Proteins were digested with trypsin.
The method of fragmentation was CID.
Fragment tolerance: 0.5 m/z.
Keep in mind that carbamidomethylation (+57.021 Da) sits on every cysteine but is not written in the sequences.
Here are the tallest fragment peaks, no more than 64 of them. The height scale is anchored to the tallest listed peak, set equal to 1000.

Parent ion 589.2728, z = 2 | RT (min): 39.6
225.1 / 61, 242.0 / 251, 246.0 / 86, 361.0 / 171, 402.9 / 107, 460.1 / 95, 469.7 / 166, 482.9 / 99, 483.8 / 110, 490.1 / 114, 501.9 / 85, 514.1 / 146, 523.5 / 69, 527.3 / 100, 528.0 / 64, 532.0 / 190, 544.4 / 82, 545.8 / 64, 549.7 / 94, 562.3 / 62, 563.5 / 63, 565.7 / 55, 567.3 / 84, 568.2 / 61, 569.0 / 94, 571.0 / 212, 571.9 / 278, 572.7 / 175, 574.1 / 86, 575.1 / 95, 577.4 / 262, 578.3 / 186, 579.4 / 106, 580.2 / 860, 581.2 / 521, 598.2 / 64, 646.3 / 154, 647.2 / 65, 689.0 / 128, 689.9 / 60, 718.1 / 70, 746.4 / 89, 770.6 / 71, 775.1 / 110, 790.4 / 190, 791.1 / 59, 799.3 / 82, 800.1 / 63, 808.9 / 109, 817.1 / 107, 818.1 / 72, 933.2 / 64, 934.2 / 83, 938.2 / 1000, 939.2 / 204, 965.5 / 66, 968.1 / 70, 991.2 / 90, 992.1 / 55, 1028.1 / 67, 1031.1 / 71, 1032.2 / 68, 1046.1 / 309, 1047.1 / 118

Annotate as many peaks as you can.
580.2 is precursor-H2O++, 532.0 is b5+, 361.0 is y3+, 646.3 is y5+, 514.1 is b5-H2O+, 775.1 is y6+, 817.1 is b7+, 402.9 is b4+, 460.1 is y4+, 991.2 is y8+, 246.0 is y2+, 799.3 is b7-H2O+, 818.1 is b7+ 13C, 1031.1 is b9+, 718.1 is b6+, 647.2 is y5+ 13C, 992.1 is y8+ 13C

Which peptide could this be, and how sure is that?
1. GEDTEWVDVK: 99%

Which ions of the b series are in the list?
b4, b5, b6, b7 and b9.

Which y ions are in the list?
y2, y3, y4, y5, y6 and y8.

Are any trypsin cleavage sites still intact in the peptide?
Zero.